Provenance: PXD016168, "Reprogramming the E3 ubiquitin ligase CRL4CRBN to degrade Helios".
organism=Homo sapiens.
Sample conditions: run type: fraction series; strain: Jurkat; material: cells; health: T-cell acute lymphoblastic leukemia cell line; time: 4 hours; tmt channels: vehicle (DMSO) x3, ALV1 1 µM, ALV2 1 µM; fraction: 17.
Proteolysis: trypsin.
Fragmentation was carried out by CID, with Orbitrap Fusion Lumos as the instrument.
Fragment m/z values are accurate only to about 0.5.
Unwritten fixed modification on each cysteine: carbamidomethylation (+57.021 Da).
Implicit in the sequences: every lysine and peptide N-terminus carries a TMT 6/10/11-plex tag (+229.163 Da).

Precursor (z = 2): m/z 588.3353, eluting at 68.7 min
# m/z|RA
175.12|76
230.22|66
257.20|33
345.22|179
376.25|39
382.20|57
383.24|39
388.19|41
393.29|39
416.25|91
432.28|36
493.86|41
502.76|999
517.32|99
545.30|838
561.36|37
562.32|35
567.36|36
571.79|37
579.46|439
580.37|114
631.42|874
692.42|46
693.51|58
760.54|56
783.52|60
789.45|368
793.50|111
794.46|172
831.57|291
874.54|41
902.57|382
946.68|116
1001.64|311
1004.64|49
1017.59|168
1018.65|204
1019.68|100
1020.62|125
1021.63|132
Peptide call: DAEPFLVR
How sure: 0.99
Molecular formula: C51[13C]4H87N12[15N]O15 | Precursor error: +1.0 ppm | Explained intensity: 59% | Backbone bonds with an ion: 6 of 7 | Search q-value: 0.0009 | Source protein: Protein THEMIS (THEMIS, Q8N1K5) | Organism: Homo sapiens | Measured neutral mass: 1174.656 Da
Assigned peaks:
631.42	y5
545.30	b3
579.46	prec-H2O^2
902.57	b6
789.45	b5
1001.64	b7
831.57	y7
345.22	b1
517.32	a3
416.25	b2
175.12	y1
760.54	y6
388.19	a2
874.54	a6
257.20	y2-NH3